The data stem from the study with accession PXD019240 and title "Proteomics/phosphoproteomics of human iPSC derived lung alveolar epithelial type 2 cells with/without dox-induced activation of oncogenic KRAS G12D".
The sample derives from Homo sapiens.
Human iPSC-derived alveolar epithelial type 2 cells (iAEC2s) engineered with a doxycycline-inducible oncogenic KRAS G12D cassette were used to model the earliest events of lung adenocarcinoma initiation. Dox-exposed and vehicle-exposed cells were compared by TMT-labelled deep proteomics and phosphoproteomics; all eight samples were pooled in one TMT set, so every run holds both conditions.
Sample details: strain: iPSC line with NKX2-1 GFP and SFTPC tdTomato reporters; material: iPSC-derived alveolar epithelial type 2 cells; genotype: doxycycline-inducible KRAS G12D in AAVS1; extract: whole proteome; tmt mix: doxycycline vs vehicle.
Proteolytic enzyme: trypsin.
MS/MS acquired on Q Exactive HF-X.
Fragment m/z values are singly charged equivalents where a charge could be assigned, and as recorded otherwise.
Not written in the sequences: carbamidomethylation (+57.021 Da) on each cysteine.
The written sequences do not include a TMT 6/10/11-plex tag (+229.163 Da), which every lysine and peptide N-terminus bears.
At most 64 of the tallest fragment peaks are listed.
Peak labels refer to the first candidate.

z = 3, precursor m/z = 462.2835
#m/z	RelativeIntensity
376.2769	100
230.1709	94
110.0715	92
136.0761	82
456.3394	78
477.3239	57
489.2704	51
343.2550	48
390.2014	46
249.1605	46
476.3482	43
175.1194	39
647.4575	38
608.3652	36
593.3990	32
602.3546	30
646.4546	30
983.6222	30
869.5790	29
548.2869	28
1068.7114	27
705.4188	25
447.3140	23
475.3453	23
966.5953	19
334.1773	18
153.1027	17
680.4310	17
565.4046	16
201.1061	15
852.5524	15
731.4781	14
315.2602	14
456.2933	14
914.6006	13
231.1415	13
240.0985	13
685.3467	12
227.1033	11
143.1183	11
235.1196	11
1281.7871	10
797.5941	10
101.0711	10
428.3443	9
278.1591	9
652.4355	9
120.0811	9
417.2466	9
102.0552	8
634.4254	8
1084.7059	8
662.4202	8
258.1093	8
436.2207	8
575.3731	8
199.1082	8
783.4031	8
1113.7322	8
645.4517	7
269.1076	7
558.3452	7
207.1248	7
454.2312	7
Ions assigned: y1 +K (376.2769), y2 +T (477.3239), y3 +M (608.3652), y4 +P (705.4188), b1 +L (343.2550), b2 +L (456.3394), b3 +H (593.3990), b4 +S (680.4310), b4-H2O (662.4202), a1 (315.2602), a2 (428.3443), a3 (565.4046), a4 (652.4355), immonium H (110.0715), whole tag (230.1709)
Best candidate: LLHSPMTK (99%)
Elemental formula: C57[13C]8H111N13[15N]2O15S
Precursor error: -2.0 ppm
Matched intensity: 41%
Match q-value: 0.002
Source protein: Guanine nucleotide-binding protein-like 3-like protein (GNL3L, Q9NVN8)
Species: Homo sapiens
Residues whose order the peaks leave open: none